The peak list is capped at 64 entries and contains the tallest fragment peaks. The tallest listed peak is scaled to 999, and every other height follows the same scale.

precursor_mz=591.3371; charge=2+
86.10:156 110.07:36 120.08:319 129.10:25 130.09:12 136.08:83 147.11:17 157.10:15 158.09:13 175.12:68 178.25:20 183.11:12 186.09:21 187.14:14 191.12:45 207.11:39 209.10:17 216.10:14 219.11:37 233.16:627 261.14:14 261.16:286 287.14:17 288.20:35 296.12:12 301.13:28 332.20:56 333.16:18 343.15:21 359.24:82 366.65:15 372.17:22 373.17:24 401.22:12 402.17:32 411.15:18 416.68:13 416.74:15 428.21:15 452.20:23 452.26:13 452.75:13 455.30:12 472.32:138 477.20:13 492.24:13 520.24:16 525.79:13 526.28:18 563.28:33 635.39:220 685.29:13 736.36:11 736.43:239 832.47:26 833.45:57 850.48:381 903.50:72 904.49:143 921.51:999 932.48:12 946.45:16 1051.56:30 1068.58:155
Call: LFANTYLALR
How sure: confident
Modified residues: none | Molecular formula: C56H88N14O14 | Calculated monoisotopic mass: 1180.6604 Da | Matched intensity: 89% | Cleavages seen: 9 of 9 | Order taken from the database: none
Explained peaks: 86.10 -> imm. L/I | 120.08 -> imm. F | 136.08 -> imm. Y | 158.09 -> y1-NH3 | 175.12 -> y1 | 186.09 -> internal AN | 191.12 -> internal FA-CO | 216.10 -> internal NT | 219.11 -> internal FA | 233.16 -> a2 | 261.16 -> b2 | 287.14 -> internal ANT | 288.20 -> y2 | 332.20 -> b3 | 333.16 -> internal FAN | 359.24 -> y3 | 416.74 -> y7-H2O^2 | 452.26 -> y8-H2O^2 | 452.75 -> y8-NH3^2 | 455.30 -> y4-NH3 | 472.32 -> y4 | 492.24 -> internal NTYL | 525.79 -> y9-H2O^2 | 526.28 -> y9-NH3^2 | 635.39 -> y5 | 736.43 -> y6 | 832.47 -> y7-H2O | 833.45 -> y7-NH3 | 850.48 -> y7 | 903.50 -> y8-H2O | 904.49 -> y8-NH3 | 921.51 -> y8 | 1051.56 -> y9-NH3 | 1068.58 -> y9

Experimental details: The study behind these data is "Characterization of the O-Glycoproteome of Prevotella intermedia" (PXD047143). Taxonomy: Prevotella intermedia ATCC 25611 = DSM 20706. The sample: strain: ATCC 25611. Peptides were produced with trypsin as the protease. Measurements were performed with Orbitrap Fusion Lumos as the instrument.